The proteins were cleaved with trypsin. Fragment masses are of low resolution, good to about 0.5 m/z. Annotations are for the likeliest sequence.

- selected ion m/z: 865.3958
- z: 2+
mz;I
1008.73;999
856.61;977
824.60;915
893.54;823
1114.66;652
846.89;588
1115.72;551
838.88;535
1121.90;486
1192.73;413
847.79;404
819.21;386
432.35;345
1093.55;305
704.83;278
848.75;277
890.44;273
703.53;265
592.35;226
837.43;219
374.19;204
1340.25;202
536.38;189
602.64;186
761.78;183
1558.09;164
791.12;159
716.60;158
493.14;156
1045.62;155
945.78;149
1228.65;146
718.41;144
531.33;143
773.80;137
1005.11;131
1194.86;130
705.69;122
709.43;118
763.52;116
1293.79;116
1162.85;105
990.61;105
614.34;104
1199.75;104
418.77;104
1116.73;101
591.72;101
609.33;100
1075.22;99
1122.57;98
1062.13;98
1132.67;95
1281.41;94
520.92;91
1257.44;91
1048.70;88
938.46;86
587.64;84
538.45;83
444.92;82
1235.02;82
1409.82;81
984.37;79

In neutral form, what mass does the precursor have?
1728.777 Da, which is the difference m/z − 1.00728 multiplied by 2.

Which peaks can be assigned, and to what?
432.35 y4 | 531.33 y5 | 703.53 y7 | 893.54 y8 | 1008.73 y9 | 1121.90 y10 | 1192.73 y11 | 538.45 b4 | 609.33 b5 | 837.43 b7 | 1199.75 b10 | 990.61 y9-H2O | 374.19 b3-NH3 | 592.35 b5-NH3 | 1409.82 b12-H2O | 856.61 precursor-H2O++

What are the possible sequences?
QM[+15.9949]DFAIDW[+3.9949]TAVEAGR - 90%

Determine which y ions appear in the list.
y4, y5, y7, y8, y9, y10 and y11.

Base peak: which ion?
The identity of the m/z 1008.73 peak is y9: the last 9 residues (DWTAVEAGR), charge 1+.